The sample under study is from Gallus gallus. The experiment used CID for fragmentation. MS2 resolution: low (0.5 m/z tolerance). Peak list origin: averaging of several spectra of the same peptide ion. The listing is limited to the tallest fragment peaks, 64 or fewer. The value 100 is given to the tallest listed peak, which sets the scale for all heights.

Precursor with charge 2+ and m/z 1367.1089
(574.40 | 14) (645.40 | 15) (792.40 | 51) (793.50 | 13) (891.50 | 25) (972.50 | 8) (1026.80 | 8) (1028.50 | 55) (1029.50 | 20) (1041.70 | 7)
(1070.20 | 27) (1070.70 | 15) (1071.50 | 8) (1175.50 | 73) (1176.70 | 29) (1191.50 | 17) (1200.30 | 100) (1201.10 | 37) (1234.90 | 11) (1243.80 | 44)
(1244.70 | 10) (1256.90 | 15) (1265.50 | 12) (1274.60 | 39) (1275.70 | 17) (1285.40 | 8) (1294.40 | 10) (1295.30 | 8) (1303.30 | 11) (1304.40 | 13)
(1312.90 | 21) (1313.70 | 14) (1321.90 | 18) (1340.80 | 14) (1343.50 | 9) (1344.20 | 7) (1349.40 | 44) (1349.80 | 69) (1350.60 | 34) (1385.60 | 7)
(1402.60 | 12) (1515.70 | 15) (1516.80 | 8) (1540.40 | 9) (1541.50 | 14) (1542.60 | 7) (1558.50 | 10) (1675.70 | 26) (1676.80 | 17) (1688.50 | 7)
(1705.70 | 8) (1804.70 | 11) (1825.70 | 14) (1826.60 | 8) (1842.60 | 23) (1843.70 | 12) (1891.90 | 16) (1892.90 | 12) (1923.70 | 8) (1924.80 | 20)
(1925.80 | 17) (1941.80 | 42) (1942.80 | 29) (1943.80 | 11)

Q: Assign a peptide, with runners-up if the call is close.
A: C(cam)SSPYSC(cam)SEC(cam)LQVFHVFAGEALGK (prob. 99%)

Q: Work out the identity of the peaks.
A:
| m/z | ion |
|---|---|
| 574.40 | y6+ |
| 645.40 | y7+ |
| 792.40 | y8+ |
| 793.50 | y8+ isotope |
| 891.50 | y9+ |
| 1026.80 | y18++ |
| 1028.50 | y10+ |
| 1029.50 | y10+ isotope |
| 1070.20 | y19++ |
| 1175.50 | y11+ |
| 1176.70 | y11+ isotope |
| 1200.30 | b10-H2O+ or y21++ |
| 1243.80 | y22++ |
| 1265.50 | b22++ |
| 1274.60 | y12+ |
| 1275.70 | y12+ isotope |
| 1303.30 | a11+ |
| 1385.60 | y13-NH3+ |
| 1402.60 | y13+ |
| 1515.70 | y14+ |
| 1516.80 | y14+ isotope |
| 1540.40 | b13-H2O+ |
| 1541.50 | b13-NH3+ |
| 1542.60 | b13-NH3+ isotope |
| 1558.50 | b13+ |
| 1675.70 | y15+ |
| 1676.80 | y15+ isotope |
| 1688.50 | b14-NH3+ |
| 1705.70 | b14+ |
| 1804.70 | y16+ |
| 1825.70 | b15-NH3+ |
| 1826.60 | b15-NH3+ isotope |
| 1842.60 | b15+ |
| 1843.70 | b15+ isotope |
| 1891.90 | y17+ |
| 1892.90 | y17+ isotope |
| 1923.70 | b16-H2O+ |
| 1924.80 | b16-NH3+ |
| 1925.80 | b16-NH3+ isotope |
| 1941.80 | b16+ |
| 1942.80 | b16+ isotope |

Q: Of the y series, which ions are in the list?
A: y6, y7, y8, y9, y10, y11, y12, y13, y14, y15, y16, y17, y18, y19 and y22.

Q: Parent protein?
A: Vitellogenin-1 (VTG1, P87498), residues 448 to 471.

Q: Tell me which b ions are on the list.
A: b13, b14, b15, b16 and b22.